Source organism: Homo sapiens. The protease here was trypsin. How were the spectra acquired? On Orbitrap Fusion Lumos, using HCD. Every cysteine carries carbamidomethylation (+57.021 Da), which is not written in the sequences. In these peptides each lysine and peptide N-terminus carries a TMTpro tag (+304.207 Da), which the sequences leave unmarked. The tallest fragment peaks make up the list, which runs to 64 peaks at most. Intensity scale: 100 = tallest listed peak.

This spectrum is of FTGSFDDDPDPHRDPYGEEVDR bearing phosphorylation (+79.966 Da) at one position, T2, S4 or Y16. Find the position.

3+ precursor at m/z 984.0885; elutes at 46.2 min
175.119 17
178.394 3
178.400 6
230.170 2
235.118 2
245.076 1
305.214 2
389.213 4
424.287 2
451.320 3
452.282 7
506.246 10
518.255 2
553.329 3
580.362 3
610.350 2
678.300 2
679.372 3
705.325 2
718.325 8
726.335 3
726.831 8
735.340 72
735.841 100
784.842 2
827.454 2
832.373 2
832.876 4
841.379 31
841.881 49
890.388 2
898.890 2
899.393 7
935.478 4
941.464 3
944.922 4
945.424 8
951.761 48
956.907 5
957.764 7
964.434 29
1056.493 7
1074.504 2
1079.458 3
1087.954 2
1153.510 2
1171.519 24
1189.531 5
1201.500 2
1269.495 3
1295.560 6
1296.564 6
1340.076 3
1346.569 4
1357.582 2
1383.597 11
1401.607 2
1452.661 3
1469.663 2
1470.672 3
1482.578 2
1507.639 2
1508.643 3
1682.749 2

The assignment to S4 agrees with b2 at 553.329 and b3 at 610.350, while the assignment to T2 does not. The observation of y12²⁺ at 735.340, y14²⁺ at 841.379 and y8 at 964.434 is consistent with S4 and inconsistent with Y16. Modification site S4, peptide FTGS[Phospho]FDDDPDPHRDPYGEEVDR.

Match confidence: secure
Fragment assignments:
* 175.119 = y1
* 389.213 = y3
* 518.255 = y4
* 964.434 = y8
* 1079.458 = y9
* 1469.663 = y12
* 735.340 = y12²⁺
* 841.379 = y14²⁺
* 898.890 = y15²⁺
* 452.282 = b1
* 553.329 = b2
* 610.350 = b3
* 1269.495 = b8
* 678.300 = y11-NH3²⁺
* 726.335 = y12-H2O²⁺
* 726.831 = y12-NH3²⁺
* 832.373 = y14-H2O²⁺
* 890.388 = y15-NH3²⁺
* 679.372 = b4-H3PO4
* 941.464 = b6-H3PO4
* 1056.493 = b7-H3PO4
* 1171.519 = b8-H3PO4
* 1383.597 = b10-H3PO4
* 944.922 = b14-H3PO4²⁺
* 424.287 = a1
* 235.118 = PH internal
* 506.246 = DPHR internal
* 718.325 = PDPHRD internal
* 305.214 = cleaved tag
* 735.841 = y12²⁺ iso1
* 841.881 = y14²⁺ iso1
* 945.424 = b14-H3PO4²⁺ iso1
* 1470.672 = y12 iso1